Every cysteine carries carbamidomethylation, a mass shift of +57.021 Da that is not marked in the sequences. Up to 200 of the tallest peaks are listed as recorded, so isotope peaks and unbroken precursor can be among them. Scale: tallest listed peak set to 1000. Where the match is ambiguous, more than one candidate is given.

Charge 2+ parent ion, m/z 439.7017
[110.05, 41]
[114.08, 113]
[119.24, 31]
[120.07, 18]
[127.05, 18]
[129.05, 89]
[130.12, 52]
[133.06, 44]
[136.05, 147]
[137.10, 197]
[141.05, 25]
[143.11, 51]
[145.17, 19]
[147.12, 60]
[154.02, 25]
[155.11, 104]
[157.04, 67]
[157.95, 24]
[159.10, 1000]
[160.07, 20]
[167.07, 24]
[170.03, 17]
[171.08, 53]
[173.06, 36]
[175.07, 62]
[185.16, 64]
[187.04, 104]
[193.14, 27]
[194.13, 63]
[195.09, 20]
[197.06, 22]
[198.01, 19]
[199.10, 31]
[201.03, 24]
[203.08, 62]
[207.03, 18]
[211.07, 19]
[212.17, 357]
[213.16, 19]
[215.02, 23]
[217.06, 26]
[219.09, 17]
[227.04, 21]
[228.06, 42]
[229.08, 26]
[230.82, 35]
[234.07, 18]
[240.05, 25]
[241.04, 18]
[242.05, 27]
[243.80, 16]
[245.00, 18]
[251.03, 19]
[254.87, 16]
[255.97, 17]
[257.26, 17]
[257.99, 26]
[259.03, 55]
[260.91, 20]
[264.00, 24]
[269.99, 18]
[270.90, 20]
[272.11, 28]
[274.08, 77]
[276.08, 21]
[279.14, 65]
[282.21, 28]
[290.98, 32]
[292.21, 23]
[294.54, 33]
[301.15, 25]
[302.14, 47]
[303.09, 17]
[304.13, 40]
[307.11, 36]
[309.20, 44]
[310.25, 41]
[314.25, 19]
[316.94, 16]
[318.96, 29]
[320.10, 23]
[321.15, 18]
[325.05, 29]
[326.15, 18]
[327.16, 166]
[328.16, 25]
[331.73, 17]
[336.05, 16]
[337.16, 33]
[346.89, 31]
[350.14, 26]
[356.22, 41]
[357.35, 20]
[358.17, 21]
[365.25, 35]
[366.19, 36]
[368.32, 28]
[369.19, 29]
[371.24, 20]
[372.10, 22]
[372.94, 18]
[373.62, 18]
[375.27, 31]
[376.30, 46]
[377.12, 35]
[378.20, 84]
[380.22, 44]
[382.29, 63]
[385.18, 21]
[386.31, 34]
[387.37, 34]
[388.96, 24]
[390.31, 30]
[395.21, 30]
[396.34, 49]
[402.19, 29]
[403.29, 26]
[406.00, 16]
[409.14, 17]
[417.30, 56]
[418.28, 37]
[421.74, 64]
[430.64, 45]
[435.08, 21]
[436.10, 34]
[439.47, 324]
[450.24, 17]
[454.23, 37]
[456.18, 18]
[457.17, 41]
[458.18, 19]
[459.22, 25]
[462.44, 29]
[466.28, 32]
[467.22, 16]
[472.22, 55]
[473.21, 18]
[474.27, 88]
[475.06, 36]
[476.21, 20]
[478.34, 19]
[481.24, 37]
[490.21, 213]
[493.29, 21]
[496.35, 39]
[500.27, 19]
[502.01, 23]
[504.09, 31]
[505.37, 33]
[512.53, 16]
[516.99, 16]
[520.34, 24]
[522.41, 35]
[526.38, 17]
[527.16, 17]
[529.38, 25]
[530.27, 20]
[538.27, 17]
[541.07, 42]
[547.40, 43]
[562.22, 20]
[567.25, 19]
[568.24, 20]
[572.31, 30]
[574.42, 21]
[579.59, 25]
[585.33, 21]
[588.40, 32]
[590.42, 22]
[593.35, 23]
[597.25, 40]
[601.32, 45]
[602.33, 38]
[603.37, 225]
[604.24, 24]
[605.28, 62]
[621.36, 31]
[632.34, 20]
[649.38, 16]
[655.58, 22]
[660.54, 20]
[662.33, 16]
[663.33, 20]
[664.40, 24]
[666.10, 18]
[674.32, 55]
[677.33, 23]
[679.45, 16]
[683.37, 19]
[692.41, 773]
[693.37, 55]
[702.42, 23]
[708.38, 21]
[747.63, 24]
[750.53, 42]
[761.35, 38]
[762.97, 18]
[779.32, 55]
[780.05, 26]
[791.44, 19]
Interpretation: SVSDYDGK[Label:13C(6)15N(2)]
Confidence: 99%
Modified residues: a heavy SILAC label on K8
Chemical formula: C30[13C]6H55N7[15N]2O16
Precursor error: -2.3 ppm
Explained intensity: 34%
Source protein: Protein disulfide-isomerase (P4HB, P07237)
Location: 264-271
Protein's organism: Homo sapiens
Neutral mass: 877.389 Da
Order not shown by the fragments: S1-V2
Fragment ions: immonium Y (136.05), y1-H2O (137.10), y1 (155.11), a2 (159.10), b2 (187.04), y2 (212.17), b3 (274.08), y3 (327.16), y4 (490.21), y5 (605.28), y6 (692.41), y6 isotope (693.37)

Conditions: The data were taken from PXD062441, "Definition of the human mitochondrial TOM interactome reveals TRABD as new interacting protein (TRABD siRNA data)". Taxonomy: Homo sapiens. Experimental condition: strain: HEK293 Flp-In T-REx; material: whole cell lysate; medium: SILAC DMEM high glucose with 10% dialyzed FBS; time: 72 h after siRNA transfection; silac mix: TRABD siRNA versus non-targeting siRNA. Proteins were subjected to digestion with trypsin. Measured on Orbitrap Ascend (HCD). Low-resolution MS/MS; allow 0.5 m/z on fragment masses.